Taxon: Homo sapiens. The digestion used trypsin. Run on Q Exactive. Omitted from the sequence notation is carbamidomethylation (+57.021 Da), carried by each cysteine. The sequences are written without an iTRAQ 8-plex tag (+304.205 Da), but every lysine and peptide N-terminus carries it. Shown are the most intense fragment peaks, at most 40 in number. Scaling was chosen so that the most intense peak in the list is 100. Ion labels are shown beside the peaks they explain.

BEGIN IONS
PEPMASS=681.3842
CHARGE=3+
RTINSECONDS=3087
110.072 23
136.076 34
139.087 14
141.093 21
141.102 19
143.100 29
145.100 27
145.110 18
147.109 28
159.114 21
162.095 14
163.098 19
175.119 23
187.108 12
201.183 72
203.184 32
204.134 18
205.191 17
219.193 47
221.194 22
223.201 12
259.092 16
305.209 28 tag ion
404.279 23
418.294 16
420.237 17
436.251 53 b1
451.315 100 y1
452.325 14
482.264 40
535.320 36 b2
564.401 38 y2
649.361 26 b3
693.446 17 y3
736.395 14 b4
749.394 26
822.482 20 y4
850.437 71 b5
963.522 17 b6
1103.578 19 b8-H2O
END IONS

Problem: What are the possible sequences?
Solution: MVNSNLASVEELK - 99%

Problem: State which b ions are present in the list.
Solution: b1, b2, b3, b4, b5 and b6.